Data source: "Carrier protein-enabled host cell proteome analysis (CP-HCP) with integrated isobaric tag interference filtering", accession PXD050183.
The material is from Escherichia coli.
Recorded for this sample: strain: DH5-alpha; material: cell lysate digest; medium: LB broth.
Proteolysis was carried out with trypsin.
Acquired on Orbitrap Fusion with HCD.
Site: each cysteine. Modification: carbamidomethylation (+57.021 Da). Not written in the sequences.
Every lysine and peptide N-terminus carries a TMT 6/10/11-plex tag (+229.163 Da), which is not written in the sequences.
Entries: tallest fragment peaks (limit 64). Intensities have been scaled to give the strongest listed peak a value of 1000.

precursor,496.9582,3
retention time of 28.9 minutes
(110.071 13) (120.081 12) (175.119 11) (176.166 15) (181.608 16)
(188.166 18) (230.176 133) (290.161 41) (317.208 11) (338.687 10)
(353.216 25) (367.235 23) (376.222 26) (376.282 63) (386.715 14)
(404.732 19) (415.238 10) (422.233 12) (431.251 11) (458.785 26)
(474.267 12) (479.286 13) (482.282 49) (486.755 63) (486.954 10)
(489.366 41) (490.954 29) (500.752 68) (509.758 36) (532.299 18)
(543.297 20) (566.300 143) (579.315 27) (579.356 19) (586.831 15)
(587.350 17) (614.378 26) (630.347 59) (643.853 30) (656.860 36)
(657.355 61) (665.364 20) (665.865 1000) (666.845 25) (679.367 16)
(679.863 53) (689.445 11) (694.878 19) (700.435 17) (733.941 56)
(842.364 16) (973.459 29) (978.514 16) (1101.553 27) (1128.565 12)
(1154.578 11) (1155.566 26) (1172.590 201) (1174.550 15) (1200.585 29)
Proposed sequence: SNTFVAELK plus a sodium ion in place of a proton (+21.982 Da), site not determined (prob. 0.40) or other (prob. 0.60)
Labelled peaks: 120.081: Imm-F, 317.208: b1+, 376.282: y1+, 431.251: b2+, 479.286: y6++, 489.366: y2+, 490.954: parent-H2O+++, 532.299: b3+, 586.831: y8++, 679.367: b4+